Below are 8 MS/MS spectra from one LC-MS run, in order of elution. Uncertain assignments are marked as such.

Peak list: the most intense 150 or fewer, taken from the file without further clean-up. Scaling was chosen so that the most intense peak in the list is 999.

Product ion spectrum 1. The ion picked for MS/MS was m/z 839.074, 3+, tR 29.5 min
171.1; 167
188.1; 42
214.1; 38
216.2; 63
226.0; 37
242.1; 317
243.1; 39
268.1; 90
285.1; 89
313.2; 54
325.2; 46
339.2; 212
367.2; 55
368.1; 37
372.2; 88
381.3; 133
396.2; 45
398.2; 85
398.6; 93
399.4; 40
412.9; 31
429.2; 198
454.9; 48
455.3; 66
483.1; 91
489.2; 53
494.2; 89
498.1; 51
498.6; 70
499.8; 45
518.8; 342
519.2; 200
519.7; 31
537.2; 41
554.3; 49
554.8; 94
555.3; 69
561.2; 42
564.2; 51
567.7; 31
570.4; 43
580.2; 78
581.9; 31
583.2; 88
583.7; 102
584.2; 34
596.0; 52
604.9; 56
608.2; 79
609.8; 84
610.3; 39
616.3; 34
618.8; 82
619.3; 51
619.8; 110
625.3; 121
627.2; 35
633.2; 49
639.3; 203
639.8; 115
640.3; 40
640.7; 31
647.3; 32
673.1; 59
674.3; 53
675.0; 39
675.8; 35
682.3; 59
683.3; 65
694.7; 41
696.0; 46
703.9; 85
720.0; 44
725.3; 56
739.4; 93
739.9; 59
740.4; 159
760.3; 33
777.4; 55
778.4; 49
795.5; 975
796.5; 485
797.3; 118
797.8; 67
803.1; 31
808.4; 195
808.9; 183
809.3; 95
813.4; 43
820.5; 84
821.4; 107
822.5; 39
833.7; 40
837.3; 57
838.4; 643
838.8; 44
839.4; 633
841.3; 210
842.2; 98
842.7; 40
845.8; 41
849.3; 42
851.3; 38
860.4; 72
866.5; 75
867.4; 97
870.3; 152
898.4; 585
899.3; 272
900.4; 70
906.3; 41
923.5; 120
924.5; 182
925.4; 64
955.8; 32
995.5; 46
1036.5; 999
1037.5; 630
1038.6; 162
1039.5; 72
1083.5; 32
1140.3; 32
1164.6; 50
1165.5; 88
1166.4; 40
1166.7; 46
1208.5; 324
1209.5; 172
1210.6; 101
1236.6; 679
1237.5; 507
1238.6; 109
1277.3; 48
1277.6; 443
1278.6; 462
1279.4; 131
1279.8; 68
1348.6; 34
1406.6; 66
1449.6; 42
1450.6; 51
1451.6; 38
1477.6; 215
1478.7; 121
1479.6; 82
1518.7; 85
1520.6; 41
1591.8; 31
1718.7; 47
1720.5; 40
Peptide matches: unidentified

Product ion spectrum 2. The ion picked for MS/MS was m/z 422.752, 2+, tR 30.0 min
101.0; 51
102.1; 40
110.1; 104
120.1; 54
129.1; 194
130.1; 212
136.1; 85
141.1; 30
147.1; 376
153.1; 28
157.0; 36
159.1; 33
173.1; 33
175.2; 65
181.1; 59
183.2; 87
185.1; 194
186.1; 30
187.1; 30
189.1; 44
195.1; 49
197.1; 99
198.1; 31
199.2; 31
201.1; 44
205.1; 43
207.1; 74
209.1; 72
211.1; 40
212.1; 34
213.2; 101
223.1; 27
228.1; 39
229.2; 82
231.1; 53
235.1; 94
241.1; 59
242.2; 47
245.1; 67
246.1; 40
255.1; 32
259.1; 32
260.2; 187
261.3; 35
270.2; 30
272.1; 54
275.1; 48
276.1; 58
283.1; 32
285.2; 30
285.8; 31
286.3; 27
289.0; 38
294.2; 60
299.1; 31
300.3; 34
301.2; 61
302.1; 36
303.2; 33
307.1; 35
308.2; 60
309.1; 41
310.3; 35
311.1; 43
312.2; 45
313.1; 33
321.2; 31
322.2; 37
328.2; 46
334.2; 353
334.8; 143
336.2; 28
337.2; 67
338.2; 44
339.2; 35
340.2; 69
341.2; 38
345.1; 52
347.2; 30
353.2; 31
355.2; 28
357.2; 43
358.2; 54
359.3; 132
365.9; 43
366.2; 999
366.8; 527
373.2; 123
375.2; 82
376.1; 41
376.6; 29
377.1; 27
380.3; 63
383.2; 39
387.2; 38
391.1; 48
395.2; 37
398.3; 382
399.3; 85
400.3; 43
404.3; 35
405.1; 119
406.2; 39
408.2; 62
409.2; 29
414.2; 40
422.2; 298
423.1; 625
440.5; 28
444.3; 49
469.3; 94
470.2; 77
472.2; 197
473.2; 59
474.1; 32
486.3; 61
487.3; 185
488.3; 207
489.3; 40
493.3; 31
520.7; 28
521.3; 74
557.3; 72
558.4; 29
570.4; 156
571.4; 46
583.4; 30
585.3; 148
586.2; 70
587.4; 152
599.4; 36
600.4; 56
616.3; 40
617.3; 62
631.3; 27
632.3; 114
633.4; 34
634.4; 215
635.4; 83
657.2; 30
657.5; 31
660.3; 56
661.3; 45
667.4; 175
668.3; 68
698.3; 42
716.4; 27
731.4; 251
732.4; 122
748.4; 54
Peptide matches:
#1 LPM(ox)GAVIK 0.80
Peak identities: 129.1: y1-H2O+, 130.1: y1-NH3+, 147.1: y1+, 183.2: a2+, 260.2: y2+, 340.2: b3-H2O+, 358.2: b3+, 359.3: y3+, 366.2: y7++, 486.3: b5+, 487.3: y5+, 585.3: b6+, 586.2: b6+ iso1, 634.4: y6+, 635.4: y6+ iso1, 731.4: y7+, 732.4: y7+ iso1

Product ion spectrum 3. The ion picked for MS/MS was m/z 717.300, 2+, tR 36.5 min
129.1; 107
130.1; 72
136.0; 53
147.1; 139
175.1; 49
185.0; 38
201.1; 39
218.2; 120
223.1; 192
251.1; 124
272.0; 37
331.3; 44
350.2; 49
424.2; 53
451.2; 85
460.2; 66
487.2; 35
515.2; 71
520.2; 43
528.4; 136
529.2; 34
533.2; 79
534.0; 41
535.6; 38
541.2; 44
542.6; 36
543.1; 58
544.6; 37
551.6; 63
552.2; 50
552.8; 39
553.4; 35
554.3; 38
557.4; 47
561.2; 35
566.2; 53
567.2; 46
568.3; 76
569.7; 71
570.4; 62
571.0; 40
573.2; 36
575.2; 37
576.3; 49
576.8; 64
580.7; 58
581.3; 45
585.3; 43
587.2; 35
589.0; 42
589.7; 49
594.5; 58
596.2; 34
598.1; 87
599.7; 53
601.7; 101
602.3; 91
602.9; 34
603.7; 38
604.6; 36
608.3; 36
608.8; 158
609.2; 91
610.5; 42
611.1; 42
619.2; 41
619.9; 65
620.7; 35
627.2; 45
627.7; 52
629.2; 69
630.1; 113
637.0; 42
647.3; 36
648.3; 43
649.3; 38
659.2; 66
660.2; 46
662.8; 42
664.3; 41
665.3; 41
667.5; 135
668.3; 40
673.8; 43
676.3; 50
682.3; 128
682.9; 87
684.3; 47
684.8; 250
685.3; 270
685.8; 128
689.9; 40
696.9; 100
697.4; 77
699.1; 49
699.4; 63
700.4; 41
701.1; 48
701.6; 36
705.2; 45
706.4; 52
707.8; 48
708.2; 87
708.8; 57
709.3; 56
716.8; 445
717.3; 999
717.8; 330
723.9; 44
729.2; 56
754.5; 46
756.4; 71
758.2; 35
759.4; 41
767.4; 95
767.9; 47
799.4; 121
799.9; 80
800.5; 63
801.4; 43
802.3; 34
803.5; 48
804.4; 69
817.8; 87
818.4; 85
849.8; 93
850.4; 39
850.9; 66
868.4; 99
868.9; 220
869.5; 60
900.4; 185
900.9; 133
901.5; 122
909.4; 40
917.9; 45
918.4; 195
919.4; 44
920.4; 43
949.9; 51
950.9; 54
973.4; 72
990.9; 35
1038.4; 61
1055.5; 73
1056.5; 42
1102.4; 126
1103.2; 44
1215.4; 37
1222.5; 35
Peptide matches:
#1 DDM(ox)HDVEDELAK picked at isotope +1 0.99
PTMs: oxidation on M3; Elemental formula: C57H89N15O26S; Explained intensity: 15%; Backbone bonds with an ion: 10 of 11; Organism: Homo sapiens
Peak identities: 129.1: y1-H2O+, 147.1: y1+, 201.1: y2-NH3+, 218.2: y2+, 331.3: y3+, 350.2: a3+, 460.2: y4+, 515.2: b4+, 528.4: y9++, 575.2: y5+, 601.7: y10++, 630.1: b5+, 707.8: prec-H2O++, 729.2: b6+, 918.4: y8+, 919.4: y8+ iso1, 973.4: b8+, 1055.5: y9+, 1056.5: y9+ iso1, 1102.4: b9+, 1103.2: b9+ iso1, 1215.4: b10+

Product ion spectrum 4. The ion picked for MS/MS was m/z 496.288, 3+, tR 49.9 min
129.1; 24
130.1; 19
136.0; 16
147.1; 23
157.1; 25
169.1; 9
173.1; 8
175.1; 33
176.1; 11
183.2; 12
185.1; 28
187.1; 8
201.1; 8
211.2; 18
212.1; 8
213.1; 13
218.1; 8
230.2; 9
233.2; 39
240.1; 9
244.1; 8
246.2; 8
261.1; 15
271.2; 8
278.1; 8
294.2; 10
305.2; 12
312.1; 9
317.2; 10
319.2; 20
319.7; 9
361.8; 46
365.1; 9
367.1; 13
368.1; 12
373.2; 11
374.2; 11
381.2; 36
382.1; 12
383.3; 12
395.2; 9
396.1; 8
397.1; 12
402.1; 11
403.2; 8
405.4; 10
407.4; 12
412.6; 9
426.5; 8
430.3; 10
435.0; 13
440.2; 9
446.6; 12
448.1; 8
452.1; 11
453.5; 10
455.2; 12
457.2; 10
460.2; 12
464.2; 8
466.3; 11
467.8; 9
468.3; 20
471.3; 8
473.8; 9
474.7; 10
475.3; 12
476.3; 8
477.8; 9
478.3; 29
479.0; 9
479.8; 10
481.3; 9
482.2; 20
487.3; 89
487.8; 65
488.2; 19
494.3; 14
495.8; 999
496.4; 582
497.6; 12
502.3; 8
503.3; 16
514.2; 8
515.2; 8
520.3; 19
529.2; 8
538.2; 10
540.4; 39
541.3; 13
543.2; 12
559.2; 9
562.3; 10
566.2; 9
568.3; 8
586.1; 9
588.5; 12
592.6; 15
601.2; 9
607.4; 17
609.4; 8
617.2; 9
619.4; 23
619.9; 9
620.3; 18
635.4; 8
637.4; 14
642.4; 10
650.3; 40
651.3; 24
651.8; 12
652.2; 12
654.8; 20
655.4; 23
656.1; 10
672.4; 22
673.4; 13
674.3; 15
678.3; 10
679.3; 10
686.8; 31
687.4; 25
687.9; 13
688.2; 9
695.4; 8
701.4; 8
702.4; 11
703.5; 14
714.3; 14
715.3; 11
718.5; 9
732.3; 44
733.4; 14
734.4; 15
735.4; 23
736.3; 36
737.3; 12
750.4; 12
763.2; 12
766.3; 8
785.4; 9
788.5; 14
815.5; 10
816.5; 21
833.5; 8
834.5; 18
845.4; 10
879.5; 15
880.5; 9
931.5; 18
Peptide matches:
#1 LAARQPIELLSM(ox)K picked at isotope +1 0.99
PTMs: oxidation on M12; Elemental formula: C65H116N18O19S; Explained intensity: 12%; Backbone bonds with an ion: 10 of 12; Organism: Homo sapiens
Peak identities: 147.1: y1+, 157.1: a2+, 185.1: b2+, 294.2: y2+, 319.2: b6++, 381.2: y3+, 382.1: y3+ iso1, 473.8: y8++, 487.8: b9-H2O++, 494.3: y4+, 540.4: b5+, 541.3: b5+ iso1, 607.4: y5+, 637.4: b6+, 686.8: y12++, 736.3: y6+, 737.3: y6+ iso1, 750.4: b7+, 879.5: b8+, 880.5: b8+ iso1

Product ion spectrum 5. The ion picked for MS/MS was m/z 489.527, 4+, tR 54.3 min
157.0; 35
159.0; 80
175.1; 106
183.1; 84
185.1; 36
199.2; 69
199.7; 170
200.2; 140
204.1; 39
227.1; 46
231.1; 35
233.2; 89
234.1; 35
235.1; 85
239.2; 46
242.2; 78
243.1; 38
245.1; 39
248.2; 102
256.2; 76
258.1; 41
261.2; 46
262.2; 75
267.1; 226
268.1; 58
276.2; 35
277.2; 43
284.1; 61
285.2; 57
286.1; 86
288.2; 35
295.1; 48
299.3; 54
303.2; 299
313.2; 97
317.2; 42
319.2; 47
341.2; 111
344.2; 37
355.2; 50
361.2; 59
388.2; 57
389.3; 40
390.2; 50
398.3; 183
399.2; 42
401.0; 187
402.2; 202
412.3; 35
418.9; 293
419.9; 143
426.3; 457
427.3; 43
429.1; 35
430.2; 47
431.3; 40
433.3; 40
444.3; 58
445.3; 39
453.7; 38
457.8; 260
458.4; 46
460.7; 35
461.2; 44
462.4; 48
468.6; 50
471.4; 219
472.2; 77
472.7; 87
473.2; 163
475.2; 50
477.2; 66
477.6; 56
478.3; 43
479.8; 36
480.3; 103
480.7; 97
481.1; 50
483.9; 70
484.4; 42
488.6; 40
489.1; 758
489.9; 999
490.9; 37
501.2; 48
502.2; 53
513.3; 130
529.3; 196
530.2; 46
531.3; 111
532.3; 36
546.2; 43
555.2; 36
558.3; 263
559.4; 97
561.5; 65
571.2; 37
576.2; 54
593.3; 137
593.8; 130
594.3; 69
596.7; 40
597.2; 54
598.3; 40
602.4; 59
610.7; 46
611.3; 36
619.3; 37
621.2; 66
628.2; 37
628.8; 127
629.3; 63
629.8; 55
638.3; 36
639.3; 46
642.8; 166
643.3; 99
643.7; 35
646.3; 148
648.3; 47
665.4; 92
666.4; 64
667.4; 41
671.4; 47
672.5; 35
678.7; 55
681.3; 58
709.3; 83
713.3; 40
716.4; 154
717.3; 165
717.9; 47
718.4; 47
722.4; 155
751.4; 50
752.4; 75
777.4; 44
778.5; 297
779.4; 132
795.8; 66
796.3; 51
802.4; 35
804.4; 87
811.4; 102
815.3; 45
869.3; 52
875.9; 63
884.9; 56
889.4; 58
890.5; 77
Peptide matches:
#1 VAAVGPVGAGEPVHLPQTVR picked at isotope +1 0.50
#2 VAAVGPVGAGEPVHLPQ(deam)TVR 0.05
The extra dalton could be deamidation or an isotope peak.
Peak identities for the leading candidate: 157.0: y1-H2O+, 175.1: y1+, 242.2: b3+, 341.2: b4+, 398.3: b5+, 399.2: b5+ iso1, 713.3: y6+, 722.4: b9+

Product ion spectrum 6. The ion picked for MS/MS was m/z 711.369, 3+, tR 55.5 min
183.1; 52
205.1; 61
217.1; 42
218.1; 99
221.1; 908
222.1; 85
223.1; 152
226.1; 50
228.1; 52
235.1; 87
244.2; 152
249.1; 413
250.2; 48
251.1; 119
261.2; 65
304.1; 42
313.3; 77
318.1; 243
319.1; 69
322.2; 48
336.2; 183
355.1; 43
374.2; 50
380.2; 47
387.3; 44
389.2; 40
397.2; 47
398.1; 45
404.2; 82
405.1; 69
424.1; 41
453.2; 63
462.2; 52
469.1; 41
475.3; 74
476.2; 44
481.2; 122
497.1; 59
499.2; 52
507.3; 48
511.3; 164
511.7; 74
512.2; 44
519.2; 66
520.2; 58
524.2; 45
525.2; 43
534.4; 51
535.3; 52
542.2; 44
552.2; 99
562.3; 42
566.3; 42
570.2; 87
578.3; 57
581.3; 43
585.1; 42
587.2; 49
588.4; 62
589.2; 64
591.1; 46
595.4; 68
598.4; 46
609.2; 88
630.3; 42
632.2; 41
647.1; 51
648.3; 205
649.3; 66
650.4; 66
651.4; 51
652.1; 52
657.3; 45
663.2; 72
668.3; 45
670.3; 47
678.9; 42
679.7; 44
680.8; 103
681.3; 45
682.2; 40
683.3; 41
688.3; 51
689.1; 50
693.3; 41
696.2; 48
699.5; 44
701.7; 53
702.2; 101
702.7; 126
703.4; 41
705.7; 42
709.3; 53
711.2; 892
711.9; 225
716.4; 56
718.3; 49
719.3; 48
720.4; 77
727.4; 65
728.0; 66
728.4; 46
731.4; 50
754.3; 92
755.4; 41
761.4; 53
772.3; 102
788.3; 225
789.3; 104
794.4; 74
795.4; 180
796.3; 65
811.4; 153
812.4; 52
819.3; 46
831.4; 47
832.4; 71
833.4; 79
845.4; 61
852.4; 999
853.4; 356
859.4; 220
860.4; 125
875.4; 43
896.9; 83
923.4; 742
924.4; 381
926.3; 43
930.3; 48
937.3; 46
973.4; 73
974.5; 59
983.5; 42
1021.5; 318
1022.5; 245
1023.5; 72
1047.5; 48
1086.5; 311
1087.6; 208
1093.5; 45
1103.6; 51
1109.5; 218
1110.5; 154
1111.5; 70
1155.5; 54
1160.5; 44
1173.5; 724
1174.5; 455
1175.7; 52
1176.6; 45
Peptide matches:
#1 LGGIGM(ox)GLGPGGQPIDANHLNK 0.85
PTMs: oxidation on M6; Elemental formula: C91H150N28O29S; Explained intensity: 10%; Backbone bonds with an ion: 9 of 21; Organism: Homo sapiens
Peak identities: 228.1: b3+, 244.2: y2-NH3+, 261.2: y2+, 374.2: y3+, 511.3: y4+, 680.8: y13++, 754.3: b17++ or b9-H2O+, 772.3: b9+, 811.4: y7+, 812.4: y7+ iso1, 896.9: y18++, 983.5: b12+, 1021.5: y9+, 1022.5: y9+ iso1

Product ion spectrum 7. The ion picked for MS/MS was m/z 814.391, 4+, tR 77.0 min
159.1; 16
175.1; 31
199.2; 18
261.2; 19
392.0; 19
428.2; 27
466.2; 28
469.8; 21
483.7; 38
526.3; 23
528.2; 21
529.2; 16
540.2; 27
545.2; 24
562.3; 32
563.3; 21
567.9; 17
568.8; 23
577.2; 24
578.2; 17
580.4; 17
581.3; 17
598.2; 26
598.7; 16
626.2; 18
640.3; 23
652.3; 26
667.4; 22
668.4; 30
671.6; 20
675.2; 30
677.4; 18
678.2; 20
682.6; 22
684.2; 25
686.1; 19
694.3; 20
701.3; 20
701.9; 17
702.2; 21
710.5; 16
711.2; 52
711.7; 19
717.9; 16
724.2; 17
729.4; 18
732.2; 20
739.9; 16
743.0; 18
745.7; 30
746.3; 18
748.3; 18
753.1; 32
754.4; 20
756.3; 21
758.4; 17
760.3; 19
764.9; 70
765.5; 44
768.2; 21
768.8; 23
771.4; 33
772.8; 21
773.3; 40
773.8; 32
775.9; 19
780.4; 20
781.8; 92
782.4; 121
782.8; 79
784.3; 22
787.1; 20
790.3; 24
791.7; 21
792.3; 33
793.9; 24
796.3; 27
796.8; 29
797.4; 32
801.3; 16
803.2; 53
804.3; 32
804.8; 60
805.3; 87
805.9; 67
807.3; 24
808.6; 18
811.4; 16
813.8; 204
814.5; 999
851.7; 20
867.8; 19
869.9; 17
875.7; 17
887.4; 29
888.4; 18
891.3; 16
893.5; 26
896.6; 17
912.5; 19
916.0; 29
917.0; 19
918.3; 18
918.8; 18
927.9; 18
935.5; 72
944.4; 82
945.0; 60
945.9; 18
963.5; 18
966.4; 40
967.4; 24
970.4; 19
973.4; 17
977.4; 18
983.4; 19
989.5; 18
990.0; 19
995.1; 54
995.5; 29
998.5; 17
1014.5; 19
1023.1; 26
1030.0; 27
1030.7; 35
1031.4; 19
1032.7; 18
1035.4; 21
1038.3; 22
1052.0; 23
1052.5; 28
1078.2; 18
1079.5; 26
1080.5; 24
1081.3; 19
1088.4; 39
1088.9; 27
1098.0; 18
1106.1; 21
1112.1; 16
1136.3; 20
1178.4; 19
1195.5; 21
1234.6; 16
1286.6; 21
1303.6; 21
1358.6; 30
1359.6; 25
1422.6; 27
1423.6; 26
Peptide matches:
#1 YERQPEYLDATGGTLHPYQM(ox)EGLNWLR picked at isotope +1 0.95
PTMs: oxidation on M20; Elemental formula: C145H213N39O45S; Explained intensity: 14%; Backbone bonds with an ion: 12 of 26; Organism: Homo sapiens
Peak identities: 159.1: imm W, 175.1: y1+, 483.7: b7++, 577.2: b4+, 701.3: y5+, 758.4: y6+, 782.4: b14-H2O++, 803.2: b6+, 804.3: b6+ iso1, 916.0: y15++, 944.4: y16++, 966.4: b7+, 967.4: b7+ iso1, 995.1: y17++, 1030.7: y18++, 1079.5: b8+, 1088.4: y19++, 1422.6: y11+

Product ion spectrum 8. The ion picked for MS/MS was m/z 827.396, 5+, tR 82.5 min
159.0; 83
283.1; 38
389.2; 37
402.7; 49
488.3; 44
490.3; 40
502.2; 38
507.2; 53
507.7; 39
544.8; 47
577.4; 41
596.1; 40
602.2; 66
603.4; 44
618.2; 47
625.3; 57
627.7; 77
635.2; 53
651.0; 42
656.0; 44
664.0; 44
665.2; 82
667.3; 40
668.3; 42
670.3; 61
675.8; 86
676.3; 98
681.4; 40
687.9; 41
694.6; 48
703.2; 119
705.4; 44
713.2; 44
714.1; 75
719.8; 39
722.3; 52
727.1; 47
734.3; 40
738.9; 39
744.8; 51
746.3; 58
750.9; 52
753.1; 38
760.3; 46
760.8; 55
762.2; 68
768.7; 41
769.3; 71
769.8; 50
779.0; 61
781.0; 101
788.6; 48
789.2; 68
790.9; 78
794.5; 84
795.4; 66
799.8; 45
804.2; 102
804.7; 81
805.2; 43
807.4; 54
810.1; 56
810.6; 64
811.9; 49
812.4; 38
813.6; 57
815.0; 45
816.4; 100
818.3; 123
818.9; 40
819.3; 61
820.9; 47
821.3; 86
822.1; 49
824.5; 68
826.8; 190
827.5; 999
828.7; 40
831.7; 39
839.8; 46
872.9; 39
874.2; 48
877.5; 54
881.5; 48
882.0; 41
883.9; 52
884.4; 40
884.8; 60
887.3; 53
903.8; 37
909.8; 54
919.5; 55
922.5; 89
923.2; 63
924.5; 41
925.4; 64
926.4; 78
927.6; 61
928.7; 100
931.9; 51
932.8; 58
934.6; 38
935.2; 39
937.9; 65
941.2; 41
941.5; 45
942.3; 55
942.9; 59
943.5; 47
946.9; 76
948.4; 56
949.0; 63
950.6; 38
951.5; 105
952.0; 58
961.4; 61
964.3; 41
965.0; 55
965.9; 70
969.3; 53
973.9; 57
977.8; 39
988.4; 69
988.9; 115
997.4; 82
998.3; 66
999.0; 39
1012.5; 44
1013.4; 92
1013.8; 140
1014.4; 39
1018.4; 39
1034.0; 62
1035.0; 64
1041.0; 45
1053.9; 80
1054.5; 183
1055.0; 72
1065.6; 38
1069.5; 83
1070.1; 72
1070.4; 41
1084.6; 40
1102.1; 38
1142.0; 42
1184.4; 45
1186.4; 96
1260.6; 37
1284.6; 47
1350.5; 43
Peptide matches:
#1 NPDLHEDN(deam)VTEQTHHIIIPSYAAWFDYNSVHAIER 0.35
#2 N(deam)PDLHEDNVTEQTHHIIIPSYAAWFDYNSVHAIER 0.35
#3 NPDLHEDNVTEQTHHIIIPSYAAWFDYNSVHAIER picked at isotope +1 0.15
#4 NPDLHEDNVTEQ(deam)THHIIIPSYAAWFDYNSVHAIER 0.10
Organism: Homo sapiens
Peak identities for the leading candidate: 159.0: imm W, 488.3: y4+, 577.4: b5+, 625.3: y5+, 676.3: y17+++ or y11++, 804.2: b7-NH3+ or y13++, 816.4: b14++, 821.3: b7+, 822.1: b7+ iso1, 925.4: y8+, 941.5: b16++, 1013.8: y17++, 1018.4: b9-NH3+, 1054.5: b18++, 1070.1: y18++, 1186.4: y30+++ or y10-NH3+, 1350.5: y11+

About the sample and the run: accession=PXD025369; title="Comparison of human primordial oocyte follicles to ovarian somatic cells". The biological material was derived from Homo sapiens. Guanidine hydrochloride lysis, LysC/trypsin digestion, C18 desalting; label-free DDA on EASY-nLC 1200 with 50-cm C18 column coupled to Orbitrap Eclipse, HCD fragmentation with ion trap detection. Experimental condition: clinical group: ovarian surgery patients. Digestion protease: trypsin. Precursors were fragmented using HCD; instrument: Orbitrap Eclipse. Expect fragment mass errors of up to 0.5 m/z.